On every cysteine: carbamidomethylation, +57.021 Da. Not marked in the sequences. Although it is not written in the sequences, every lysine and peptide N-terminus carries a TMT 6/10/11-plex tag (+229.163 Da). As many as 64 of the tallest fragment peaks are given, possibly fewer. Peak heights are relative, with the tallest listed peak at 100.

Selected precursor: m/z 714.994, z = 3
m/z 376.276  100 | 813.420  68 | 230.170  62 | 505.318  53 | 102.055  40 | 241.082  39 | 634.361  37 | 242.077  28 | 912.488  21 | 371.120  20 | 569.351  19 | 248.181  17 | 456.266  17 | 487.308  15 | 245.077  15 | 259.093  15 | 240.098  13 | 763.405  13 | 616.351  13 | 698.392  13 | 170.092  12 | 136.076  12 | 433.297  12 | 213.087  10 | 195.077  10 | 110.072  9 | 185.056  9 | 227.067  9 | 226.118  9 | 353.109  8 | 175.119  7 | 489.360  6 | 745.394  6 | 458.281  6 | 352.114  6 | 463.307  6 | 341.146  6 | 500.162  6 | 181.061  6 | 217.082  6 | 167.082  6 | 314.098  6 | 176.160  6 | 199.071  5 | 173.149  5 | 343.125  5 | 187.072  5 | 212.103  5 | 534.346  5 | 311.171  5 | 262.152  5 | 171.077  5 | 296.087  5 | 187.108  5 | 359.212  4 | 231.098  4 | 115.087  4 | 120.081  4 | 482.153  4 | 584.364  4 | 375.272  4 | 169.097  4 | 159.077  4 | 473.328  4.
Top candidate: PEIEDVGS[+79.9663]DEEEEK (firm, 99%)
Formula: C81[13C]8H142N17[15N]2O39P; Residues the ladder does not order: P1-E2, G7-E10
Explained peaks:
m/z 376.276  100 (y1) | 813.420  68 (b5) | 230.170  62 (tag ion) | 505.318  53 (y2) | 102.055  40 (imm E) | 241.082  39 (int EE-H2O) | 634.361  37 (y3) | 242.077  28 (none) | 912.488  21 (b6) | 371.120  20 (none) | 569.351  19 (b3) | 248.181  17 (none) | 456.266  17 (b2) | 487.308  15 (y2-H2O) | 245.077  15 (int ED) | 259.093  15 (int EE) | 240.098  13 (none) | 763.405  13 (y4) | 616.351  13 (y3-H2O) | 698.392  13 (b4) | 170.092  12 (none) | 136.076  12 (none) | 433.297  12 (none) | 213.087  10 (none) | 195.077  10 (none) | 110.072  9 (none) | 185.056  9 (none) | 227.067  9 (int ED-H2O) | 226.118  9 (none) | 353.109  8 (none) | 175.119  7 (none) | 489.360  6 (none) | 745.394  6 (y4-H2O) | 458.281  6 (none) | 352.114  6 (none) | 463.307  6 (none) | 341.146  6 (none) | 500.162  6 (none) | 181.061  6 (none) | 217.082  6 (int ED-CO) | 167.082  6 (none) | 314.098  6 (none) | 176.160  6 (none) | 199.071  5 (none) | 173.149  5 (none) | 343.125  5 (none) | 187.072  5 (none) | 212.103  5 (none) | 534.346  5 (none) | 311.171  5 (none) | 262.152  5 (none) | 171.077  5 (none) | 296.087  5 (none) | 187.108  5 (none) | 359.212  4 (none) | 231.098  4 (int EE-CO) | 115.087  4 (none) | 120.081  4 (none) | 482.153  4 (none) | 584.364  4 (none) | 375.272  4 (none) | 169.097  4 (none) | 159.077  4 (none) | 473.328  4 (none).

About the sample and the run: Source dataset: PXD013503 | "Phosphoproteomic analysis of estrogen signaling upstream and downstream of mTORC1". Sample origin: Homo sapiens. Sample details: strain: MCF-7; material: cells; mixed conditions: estrogen; estrogen plus rapamycin. Source instrument: Q Exactive.